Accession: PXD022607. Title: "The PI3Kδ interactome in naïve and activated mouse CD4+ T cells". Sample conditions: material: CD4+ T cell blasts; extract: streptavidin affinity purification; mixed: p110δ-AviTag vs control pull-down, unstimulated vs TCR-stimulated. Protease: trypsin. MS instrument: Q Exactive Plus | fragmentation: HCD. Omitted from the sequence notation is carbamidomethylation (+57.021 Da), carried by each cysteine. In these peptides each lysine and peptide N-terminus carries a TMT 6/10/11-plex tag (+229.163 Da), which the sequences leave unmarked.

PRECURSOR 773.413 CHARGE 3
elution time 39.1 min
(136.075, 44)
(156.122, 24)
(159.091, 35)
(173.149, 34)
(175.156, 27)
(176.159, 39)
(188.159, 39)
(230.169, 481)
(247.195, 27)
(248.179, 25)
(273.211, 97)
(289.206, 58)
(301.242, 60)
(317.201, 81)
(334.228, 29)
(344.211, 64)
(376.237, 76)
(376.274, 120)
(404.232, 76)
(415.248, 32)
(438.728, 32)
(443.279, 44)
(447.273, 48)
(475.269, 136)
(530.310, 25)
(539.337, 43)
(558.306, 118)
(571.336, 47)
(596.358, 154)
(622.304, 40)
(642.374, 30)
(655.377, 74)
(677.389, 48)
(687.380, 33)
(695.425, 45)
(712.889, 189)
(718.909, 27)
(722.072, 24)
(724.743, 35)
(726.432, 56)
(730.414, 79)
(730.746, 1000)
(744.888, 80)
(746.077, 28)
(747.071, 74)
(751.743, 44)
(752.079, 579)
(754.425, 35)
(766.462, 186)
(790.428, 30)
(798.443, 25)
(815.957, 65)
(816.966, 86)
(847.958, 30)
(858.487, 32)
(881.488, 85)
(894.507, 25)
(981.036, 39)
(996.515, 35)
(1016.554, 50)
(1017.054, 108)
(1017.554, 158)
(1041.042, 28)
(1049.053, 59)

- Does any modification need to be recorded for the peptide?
  Yes. Present: oxidation on M4 and oxidation on M7.

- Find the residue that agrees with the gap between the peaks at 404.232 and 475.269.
  The match is alanine (A): gap 71.037, residue mass 71.037.

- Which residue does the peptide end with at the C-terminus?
  Lysine, symbol K.

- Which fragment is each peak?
  m/z 376.274: y1 +K
m/z 539.337: y2 +Y
m/z 596.358: y3 +G
m/z 695.425: y4 +V
m/z 766.462: y5 +A
m/z 881.488: y6 +D
m/z 996.515: y7 +D
m/z 677.389: y8^2 +K
m/z 317.201: b1 +S
m/z 404.232: b2 +S
m/z 475.269: b3 +A
m/z 622.304: b4 +M[Oxidation]
m/z 558.306: b4-CH4SO
m/z 754.425: b6-CH4SO
m/z 289.206: a1
m/z 376.237: a2
m/z 447.273: a3
m/z 752.079: parent-CH4SO^3
m/z 136.075: imm Y
m/z 230.169: cleaved tag

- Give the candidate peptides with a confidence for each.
  SSAM[Oxidation]PVM[Oxidation]KDDAVGYK (confidence 99%)